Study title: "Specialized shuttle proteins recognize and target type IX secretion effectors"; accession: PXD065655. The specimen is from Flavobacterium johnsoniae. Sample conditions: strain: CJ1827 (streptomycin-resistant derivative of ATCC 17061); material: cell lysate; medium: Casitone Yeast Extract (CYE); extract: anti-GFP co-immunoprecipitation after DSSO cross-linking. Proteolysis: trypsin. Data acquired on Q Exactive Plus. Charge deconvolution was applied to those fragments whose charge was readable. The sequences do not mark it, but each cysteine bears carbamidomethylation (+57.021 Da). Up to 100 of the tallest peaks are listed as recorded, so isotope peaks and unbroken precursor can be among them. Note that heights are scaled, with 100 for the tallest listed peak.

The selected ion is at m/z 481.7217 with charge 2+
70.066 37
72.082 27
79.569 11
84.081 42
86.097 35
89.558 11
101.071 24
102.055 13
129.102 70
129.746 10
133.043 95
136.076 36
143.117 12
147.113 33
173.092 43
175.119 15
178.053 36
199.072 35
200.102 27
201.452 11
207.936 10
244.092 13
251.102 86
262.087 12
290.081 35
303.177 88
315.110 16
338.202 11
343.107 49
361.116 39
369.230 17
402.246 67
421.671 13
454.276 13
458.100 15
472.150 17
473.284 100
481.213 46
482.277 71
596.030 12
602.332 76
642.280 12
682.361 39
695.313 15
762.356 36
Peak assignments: 175.119 y1+, 303.177 y3+, 402.246 y4+, 473.284 y5+, 602.332 y6+, 762.356 y7+, 361.116 b3+, 343.107 b3-H2O+, 472.150 b4-H2O+, 102.055 a1+, 173.092 a2+, 262.087 internal-CE-CO, 290.081 internal-CE, 72.082 V immonium, 133.043 C(cam) immonium
Rank 1: EACEAVGAR
Confidence: almost certain
Chemical formula: C37H63N13O15S
Monoisotopic mass: 961.4287 Da
Intensity explained: 47%
Order not fixed by the main ion series: E1-A2, G7-A8